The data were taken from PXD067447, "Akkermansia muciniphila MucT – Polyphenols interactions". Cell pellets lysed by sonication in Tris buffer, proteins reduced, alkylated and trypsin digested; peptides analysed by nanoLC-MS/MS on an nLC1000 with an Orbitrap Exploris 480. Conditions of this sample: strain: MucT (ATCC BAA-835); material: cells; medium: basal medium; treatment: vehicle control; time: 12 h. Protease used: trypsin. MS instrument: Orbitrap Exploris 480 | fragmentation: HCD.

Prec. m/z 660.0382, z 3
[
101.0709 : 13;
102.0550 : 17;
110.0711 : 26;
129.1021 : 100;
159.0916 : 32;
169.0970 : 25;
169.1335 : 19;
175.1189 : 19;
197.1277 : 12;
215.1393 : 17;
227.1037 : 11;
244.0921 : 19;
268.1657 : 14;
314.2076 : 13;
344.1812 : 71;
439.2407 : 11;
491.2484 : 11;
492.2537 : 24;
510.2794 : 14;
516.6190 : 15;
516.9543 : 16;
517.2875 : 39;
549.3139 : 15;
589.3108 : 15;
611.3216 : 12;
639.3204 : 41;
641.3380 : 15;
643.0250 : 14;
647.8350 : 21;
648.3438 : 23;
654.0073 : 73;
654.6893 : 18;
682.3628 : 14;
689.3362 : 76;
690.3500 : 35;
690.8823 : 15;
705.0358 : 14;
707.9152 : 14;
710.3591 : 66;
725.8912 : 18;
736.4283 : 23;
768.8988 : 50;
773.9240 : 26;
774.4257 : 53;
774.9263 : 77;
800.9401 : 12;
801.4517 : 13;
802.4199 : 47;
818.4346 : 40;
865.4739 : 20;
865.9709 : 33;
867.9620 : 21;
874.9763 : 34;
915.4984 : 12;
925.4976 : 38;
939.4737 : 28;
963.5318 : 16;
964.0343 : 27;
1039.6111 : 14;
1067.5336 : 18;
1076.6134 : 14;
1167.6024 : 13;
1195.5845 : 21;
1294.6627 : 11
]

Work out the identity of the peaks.
689.3362 = y6 | 768.8988 = y13²⁺ | 802.4199 = y7 | 639.3204 = y11-NH3²⁺ | 818.4346 = y14²⁺ | 517.2875 = y4 | 925.4976 = y16²⁺ | 874.9763 = y15²⁺ | 865.9709 = y15-H2O²⁺ | 159.0916 = immonium W | 939.4737 = y8 | 110.0711 = immonium H | 647.8350 = y11²⁺ | 1195.5845 = y10 | 175.1189 = y1 | 1067.5336 = y9 | 102.0550 = immonium E | 1039.6111 = b9 | 101.0709 = immonium Q | 314.2076 = int. TLV | 1294.6627 = y11

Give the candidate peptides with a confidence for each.
KTLVLEVQQHIGDGWVR
Confidence: 90%
Alternatives: none
Likely also present: RGPQAEAPVEEGPQLAEKVVFINR/4 at m/z 659.36, with 439.2407 = b4 | 510.2794 = b5 | 549.3139 = y4 | 710.3591 = b7